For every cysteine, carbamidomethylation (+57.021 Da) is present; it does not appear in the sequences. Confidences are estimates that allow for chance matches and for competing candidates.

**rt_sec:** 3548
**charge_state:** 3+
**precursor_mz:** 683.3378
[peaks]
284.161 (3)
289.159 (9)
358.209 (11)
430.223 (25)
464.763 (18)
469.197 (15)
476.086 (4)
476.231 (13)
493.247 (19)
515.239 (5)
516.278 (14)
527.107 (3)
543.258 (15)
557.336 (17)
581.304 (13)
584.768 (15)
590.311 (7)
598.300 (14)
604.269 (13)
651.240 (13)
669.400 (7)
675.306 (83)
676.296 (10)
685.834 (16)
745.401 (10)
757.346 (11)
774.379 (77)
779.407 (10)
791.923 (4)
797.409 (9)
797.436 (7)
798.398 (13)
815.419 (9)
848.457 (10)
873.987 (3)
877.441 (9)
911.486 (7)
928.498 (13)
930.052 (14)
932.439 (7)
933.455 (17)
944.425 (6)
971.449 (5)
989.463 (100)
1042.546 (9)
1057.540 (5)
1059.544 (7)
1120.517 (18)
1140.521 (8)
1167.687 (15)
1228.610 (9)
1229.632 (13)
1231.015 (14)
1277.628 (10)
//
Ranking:
#1 TVLANSGTAIMGSAVAEGENR, 90%
Calculated monoisotopic mass: 2047.0004 Da
Precursor error: -4.3 ppm
Explained intensity: 47%
Bonds covered: 8 of 20
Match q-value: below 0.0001
Precursor neutral mass: 2046.992 Da
Stretches of unproven order: T1-A9, S13-A14, E17-E19, N20-R21
Matched peaks:
289.159,y2
604.269,y5
675.306,y6
774.379,y7
932.439,y9
989.463,y10
1120.517,y11
815.419,b9
928.498,b10
1059.544,b11
757.346,y7-NH3
971.449,y10-H2O
797.409,b9-H2O
798.398,b9-NH3
911.486,b10-NH3

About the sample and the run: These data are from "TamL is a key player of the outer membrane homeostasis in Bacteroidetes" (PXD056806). In terms of species, the sample is from Flavobacterium johnsoniae. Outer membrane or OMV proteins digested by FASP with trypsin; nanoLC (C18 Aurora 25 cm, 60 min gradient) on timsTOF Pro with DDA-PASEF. Recorded for this sample: medium: CYE medium. Enzyme used for proteolysis: trypsin. Data were collected on timsTOF Pro.